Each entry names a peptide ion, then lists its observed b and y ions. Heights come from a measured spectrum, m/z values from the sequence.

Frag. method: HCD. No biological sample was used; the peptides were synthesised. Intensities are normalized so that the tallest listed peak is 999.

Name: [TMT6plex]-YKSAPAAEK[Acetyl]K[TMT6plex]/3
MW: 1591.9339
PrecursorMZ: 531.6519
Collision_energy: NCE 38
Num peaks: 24
261.168 40 b2²⁺
273.694 170 y2²⁺
304.684 90 b3²⁺
338.216 50 y3²⁺
340.202 10 b4²⁺
373.734 100 y4²⁺
376.276 999 y1
388.729 60 b5²⁺
409.253 20 y5²⁺
424.247 40 b6²⁺
457.779 440 y6²⁺
459.766 20 b7²⁺
521.328 340 b2
546.381 739 y2
608.361 410 b3
675.424 529 y3
679.398 549 b4
746.461 519 y4
776.450 20 b5
817.498 260 y5
847.488 90 b6
914.551 340 y6
918.525 50 b7
1047.567 30 b8

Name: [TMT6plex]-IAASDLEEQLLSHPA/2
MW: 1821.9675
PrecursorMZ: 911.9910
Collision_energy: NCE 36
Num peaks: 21
187.108 699 y2
324.167 270 y3
343.254 380 b1
411.199 150 y4
414.291 300 b2
485.328 270 b3
524.283 60 y5
572.361 150 b4
637.367 20 y6
687.387 999 b5
765.425 30 y7
800.472 689 b6
818.941 50 b13²⁺
929.514 809 b7
1058.557 529 b8
1136.595 20 y10
1186.615 669 b9
1299.699 370 b10
1412.783 170 b11
1480.728 20 y14
1499.815 100 b12

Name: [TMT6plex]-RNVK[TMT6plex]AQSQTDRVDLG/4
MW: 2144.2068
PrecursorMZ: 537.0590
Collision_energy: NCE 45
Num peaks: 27
189.123 271 y2
193.639 234 b1²⁺
250.661 321 b2²⁺
300.195 62 b3²⁺
319.552 197 b4³⁺
343.231 86 b5³⁺
385.917 370 b6³⁺
414.928 86 b7³⁺
457.614 444 b8³⁺
478.824 185 b4²⁺
491.296 173 b9³⁺
500.314 111 b2
514.342 345 b5²⁺
529.639 999 b10³⁺
559.320 629 y5
578.372 271 b6²⁺
599.383 567 b3
621.888 173 b7²⁺
653.037 259 b13³⁺
674.347 308 y6
685.917 148 b8²⁺
773.923 86 y12²⁺
775.394 691 y7
793.954 259 b10²⁺
903.453 173 y8
990.485 271 y9
1189.581 111 y11